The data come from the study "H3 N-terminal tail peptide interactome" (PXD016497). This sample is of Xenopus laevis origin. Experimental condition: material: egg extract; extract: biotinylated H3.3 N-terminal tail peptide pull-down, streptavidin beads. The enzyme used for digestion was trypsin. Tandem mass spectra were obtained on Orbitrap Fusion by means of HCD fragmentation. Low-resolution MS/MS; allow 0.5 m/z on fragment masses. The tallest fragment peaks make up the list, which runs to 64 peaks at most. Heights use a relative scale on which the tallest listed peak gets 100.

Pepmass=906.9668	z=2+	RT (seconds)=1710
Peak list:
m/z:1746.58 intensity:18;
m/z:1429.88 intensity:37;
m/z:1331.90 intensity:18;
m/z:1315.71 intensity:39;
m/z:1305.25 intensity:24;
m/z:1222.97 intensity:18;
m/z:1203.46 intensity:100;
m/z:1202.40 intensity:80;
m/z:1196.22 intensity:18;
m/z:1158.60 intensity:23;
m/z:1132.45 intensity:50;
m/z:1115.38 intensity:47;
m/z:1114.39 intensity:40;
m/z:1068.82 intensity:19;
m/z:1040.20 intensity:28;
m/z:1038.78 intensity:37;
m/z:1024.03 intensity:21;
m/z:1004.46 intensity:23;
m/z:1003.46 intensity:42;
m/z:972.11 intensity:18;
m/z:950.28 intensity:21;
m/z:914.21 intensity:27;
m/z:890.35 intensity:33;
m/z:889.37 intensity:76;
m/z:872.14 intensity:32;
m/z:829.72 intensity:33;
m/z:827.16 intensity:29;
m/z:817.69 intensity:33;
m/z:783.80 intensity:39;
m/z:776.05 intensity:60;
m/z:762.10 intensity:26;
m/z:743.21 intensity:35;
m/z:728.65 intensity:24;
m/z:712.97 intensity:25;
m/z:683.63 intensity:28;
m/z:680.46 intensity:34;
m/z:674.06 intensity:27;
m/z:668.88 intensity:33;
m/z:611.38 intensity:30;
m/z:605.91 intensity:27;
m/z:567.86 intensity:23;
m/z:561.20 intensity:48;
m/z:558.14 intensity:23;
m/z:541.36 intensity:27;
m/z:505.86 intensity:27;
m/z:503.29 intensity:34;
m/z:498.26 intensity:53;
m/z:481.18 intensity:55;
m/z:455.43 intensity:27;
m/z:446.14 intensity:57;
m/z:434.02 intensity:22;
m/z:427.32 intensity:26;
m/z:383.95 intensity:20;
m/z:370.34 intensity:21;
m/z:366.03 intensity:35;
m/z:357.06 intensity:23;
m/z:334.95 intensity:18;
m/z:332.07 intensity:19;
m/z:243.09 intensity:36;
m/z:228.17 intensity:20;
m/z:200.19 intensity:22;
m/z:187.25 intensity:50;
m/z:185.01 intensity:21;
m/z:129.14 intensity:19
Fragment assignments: {"y3": 332.07, "y4": 446.14, "y5": 561.20, "y8": 889.37, "y9": 1003.46, "y11": 1202.40, "y12": 1315.71, "b2": 185.01, "b5": 498.26, "b6": 611.38, "y1-H2O": 129.14, "b5-NH3": 481.18, "a3": 228.17, "y8 iso1": 890.35, "y9 iso1": 1004.46}
Match: IAAQNLAQNTNIDNGQK (confidence 0.99)
Formula: C74H125N25O28
Error: +3.6 ppm
Explained intensity: 29%
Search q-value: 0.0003
Residues the ladder does not order: I1-A2, A3-N5, A7-Q8, T10-I12, G15-K17